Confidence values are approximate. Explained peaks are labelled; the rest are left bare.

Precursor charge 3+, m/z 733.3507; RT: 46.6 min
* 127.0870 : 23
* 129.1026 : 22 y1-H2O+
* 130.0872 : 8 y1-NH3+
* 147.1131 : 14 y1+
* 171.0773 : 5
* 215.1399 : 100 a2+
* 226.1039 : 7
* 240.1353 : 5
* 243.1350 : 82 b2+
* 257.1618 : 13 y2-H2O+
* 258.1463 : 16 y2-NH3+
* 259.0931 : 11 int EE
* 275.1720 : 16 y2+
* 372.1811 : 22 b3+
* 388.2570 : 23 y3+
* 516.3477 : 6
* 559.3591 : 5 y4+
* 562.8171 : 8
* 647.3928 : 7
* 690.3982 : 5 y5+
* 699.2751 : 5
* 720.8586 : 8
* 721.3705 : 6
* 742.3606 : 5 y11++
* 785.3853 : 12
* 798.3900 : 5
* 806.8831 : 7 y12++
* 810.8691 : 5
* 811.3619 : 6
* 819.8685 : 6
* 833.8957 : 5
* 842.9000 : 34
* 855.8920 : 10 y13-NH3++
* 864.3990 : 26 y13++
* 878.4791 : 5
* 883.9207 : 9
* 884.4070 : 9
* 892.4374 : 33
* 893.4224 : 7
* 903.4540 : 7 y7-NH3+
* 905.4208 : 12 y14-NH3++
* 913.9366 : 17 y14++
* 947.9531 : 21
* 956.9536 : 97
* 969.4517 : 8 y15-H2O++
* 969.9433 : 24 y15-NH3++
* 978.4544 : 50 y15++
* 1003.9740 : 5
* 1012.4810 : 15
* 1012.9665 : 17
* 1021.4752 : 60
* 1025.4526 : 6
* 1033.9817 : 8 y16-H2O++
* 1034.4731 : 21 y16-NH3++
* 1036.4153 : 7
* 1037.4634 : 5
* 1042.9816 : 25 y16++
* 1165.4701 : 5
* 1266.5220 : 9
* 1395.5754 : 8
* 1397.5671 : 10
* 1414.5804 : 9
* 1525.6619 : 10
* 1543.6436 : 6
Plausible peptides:
1. IEEVDEERYDTEMK[Carbamyl]LQK [70%]
Precursor neutral mass: 2197.030 Da

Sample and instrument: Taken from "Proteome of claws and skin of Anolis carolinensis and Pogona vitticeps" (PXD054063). The study covers Anolis carolinensis and Pogona vitticeps. Sample details: material: back skin. The peptides result from digestion with trypsin. These are HCD spectra acquired on Orbitrap Exploris 480.